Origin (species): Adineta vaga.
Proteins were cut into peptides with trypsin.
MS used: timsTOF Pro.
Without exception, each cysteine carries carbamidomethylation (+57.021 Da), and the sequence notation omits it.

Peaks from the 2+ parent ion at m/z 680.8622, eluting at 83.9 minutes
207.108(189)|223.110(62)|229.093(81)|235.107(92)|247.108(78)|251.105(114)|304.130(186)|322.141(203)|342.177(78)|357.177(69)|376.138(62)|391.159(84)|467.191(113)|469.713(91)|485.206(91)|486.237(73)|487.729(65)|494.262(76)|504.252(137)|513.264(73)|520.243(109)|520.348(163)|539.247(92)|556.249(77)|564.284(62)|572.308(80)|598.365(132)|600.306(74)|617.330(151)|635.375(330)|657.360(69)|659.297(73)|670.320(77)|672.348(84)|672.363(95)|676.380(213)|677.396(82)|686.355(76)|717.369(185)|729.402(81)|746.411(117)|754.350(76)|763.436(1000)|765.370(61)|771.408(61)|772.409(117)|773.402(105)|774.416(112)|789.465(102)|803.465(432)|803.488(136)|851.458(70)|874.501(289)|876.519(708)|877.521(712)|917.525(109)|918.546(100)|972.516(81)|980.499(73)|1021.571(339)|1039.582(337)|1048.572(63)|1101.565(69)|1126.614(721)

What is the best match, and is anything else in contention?
SFSYLQDFLLK, high

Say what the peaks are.
SY-28 internal 223.110 | b2 235.107 | SY internal 251.105 | b3-18 304.130 | b3 322.141 | LQD internal 357.177 | QDF internal 391.159 | b4-18 467.191 | b4 485.206 | YLQD internal 520.243 | y4 520.348 | y5 635.375 | precursor-17^2 672.348 | y6-17 746.411 | y6 763.436 | y7 876.519 | y7 iso1 877.521 | y8-18 1021.571 | y8 1039.582 | y9 1126.614

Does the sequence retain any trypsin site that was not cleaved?
No.